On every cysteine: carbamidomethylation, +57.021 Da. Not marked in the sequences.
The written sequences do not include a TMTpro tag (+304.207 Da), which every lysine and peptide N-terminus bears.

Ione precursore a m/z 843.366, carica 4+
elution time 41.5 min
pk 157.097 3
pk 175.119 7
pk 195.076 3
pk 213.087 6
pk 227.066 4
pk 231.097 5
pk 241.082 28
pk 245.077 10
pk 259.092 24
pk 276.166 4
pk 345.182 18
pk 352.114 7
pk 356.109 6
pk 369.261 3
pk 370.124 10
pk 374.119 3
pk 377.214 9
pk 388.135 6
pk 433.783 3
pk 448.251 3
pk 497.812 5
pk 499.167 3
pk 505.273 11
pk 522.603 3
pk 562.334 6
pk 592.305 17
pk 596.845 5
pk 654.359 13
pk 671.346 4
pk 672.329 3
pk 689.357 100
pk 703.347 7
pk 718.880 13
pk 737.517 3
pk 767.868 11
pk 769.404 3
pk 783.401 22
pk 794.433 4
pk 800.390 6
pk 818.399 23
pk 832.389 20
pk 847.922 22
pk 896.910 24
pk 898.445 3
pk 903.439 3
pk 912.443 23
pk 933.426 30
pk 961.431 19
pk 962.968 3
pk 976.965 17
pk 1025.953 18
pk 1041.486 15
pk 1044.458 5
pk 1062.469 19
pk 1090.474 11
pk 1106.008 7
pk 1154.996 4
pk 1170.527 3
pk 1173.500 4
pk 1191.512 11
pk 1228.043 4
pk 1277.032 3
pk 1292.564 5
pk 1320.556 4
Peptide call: KEQES[Phospho]DEEEEEEEEDEPSGATTR - very strong
Modifications: phosphorylation on S5; Molecular formula: C120[13C]14H211N30[15N]4O64P; Share of listed intensity explained: 94%; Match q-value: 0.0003; From protein: Biorientation of chromosomes in cell division protein 1-like 1 (BOD1L1, Q8NFC6); Residues: 2982-3004; Taxon: Homo sapiens; Neutral mass: 3369.435 Da
Peak annotations: 175.12 = y1, 276.17 = y2, 377.21 = y3, 448.25 = y4, 505.27 = y5, 592.31 = y6, 689.36 = y7, 345.18 = y7^2, 818.40 = y8, 933.43 = y9, 1062.47 = y10, 1191.51 = y11, 1320.56 = y12, 737.52 = b1, 369.26 = b1^2, 433.78 = b2^2, 497.81 = b3^2, 562.33 = b4^2, 703.35 = b6^2, 767.87 = b7^2, 832.39 = b8^2, 896.91 = b9^2, 961.43 = b10^2, 1025.95 = b11^2, 1090.47 = b12^2, 1155.00 = b13^2, 1277.03 = b15^2, 671.35 = y7-18, 672.33 = y7-17, 800.39 = y8-18, 1044.46 = y10-18, 1173.50 = y11-18, 596.85 = b5-98^2, 654.36 = b6-98^2, 718.88 = b7-98^2, 783.40 = b8-98^2, 847.92 = b9-98^2, 912.44 = b10-98^2, 976.97 = b11-98^2, 1041.49 = b12-98^2, 1106.01 = b13-98^2, 1170.53 = b14-98^2, 1228.04 = b15-98^2, 1292.56 = b16-98^2, 227.07 = internal DE-18, 231.10 = internal EE-28, 241.08 = internal EE-18, 245.08 = internal DE, 259.09 = internal EE, 356.11 = internal DEE-18, 370.12 = internal EEE-18, 374.12 = internal DEE, 388.14 = internal EEE

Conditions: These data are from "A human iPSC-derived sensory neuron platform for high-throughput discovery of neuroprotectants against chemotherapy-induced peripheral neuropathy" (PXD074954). In terms of species, the sample is from Homo sapiens. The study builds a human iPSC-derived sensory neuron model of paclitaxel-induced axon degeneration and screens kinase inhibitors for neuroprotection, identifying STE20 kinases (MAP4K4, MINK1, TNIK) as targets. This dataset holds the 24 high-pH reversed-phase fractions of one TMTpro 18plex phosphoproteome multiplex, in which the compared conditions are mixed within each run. Sample details: run type: fraction series; extract: Fe-NTA phosphopeptide enrichment; fraction: 9. The proteins were cleaved with trypsin. Instrument used: Orbitrap Ascend. Fragmentation used: HCD.